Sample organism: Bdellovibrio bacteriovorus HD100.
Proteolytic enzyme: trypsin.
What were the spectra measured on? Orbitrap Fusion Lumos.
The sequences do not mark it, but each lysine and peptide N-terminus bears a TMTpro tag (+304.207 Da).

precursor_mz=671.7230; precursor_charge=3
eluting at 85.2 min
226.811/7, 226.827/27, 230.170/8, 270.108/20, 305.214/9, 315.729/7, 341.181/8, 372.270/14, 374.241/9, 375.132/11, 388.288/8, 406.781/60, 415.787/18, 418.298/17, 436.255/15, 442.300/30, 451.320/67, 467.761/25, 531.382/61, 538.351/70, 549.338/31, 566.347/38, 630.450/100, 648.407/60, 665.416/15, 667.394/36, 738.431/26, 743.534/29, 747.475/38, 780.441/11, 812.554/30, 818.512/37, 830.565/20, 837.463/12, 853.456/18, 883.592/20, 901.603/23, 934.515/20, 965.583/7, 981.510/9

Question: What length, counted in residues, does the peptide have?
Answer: A total of 14 residues.

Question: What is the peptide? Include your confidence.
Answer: LLVISAMGADAESK
Conf.: 0.99

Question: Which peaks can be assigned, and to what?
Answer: {"451.320": "y1", "538.351": "y2", "667.394": "y3", "738.431": "y4", "853.456": "y5", "981.510": "y7", "418.298": "b1", "531.382": "b2", "630.450": "b3", "743.534": "b4", "830.565": "b5", "901.603": "b6", "812.554": "b5-H2O", "883.592": "b6-H2O", "375.132": "MGAD internal", "305.214": "whole tag"}
Further peaks fit a co-eluting peptide: MLVVAFNPGDVDK (3+), giving b2 549.338, y2 566.347, b3 648.407, y3 665.416, b4 747.475, y4 780.441, b5 818.512, y5 837.463, y6 934.515, b6 965.583